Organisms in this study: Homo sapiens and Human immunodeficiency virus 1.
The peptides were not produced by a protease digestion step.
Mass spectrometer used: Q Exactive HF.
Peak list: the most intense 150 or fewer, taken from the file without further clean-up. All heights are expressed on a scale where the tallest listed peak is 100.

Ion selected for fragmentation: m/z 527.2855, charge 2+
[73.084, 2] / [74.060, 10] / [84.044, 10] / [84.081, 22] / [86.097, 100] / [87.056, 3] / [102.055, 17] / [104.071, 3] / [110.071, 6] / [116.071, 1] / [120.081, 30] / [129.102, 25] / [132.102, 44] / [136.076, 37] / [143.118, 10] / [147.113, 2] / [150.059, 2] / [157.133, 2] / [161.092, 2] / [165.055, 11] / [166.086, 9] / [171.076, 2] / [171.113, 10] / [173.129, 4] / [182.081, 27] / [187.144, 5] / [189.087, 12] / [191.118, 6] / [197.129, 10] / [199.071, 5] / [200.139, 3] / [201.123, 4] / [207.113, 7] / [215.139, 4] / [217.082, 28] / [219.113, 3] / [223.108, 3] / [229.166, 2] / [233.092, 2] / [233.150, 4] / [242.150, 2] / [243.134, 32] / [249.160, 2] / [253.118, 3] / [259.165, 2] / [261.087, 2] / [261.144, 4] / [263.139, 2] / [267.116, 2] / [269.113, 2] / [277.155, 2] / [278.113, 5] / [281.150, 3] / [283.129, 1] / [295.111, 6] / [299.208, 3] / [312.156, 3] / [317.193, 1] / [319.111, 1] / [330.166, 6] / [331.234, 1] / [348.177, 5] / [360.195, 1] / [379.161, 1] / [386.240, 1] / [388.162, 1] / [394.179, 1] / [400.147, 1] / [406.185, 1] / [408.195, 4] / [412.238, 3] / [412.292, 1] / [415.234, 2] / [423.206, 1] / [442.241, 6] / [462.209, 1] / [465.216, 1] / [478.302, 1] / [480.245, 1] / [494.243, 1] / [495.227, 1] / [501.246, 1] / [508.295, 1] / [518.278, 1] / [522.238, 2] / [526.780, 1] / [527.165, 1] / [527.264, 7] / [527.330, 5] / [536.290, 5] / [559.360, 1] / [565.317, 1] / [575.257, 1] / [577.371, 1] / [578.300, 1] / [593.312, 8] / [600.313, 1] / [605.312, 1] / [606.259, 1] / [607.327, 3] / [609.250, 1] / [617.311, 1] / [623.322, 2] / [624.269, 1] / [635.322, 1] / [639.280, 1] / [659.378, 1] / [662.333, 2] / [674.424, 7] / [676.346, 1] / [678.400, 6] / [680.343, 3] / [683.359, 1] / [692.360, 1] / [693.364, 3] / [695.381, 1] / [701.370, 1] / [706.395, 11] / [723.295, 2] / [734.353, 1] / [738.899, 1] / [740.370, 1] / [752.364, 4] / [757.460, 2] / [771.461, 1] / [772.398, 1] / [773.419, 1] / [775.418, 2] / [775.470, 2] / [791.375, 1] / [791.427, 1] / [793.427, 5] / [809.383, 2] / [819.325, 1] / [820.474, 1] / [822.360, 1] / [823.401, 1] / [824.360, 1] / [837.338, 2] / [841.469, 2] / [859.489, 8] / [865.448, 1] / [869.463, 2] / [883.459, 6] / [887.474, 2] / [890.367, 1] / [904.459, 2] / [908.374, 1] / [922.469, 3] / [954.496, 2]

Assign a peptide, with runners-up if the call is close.
1) VAKMYISEL [99%]

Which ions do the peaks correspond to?
132.102  y1
261.144  y2
348.177  y3
883.459  y7
954.496  y8
171.113  b2
299.208  b3
593.312  b5
706.395  b6
793.427  b7
922.469  b8
243.134  y2-18
330.166  y3-18
865.448  y7-18
412.238  b4-18
207.113  b4-17(2+)
775.418  b7-18
904.459  b8-18
143.118  a2
565.317  a5
678.400  a6
518.278  p-18(2+)
173.129  int IS-28
189.087  int SE-28
199.071  int SE-18
200.139  int AK
201.123  int IS
217.082  int SE
249.160  int YI-28
267.116  int MY-28
277.155  int YI
295.111  int MY
408.195  int MYI
423.206  int KMY
494.243  int AKMY
495.227  int MYIS
536.290  int KMYI
84.044  immonium E-18
84.081  immonium K-17
86.097  immonium L/I
102.055  immonium E
136.076  immonium Y
Looks chimeric with: FAMMHGGTGF, charge 2, m/z 528.23; its peaks: y1 166.086, b2 219.113, y2 223.108, y6 575.257, y8 837.338, b9 890.367, y9 908.374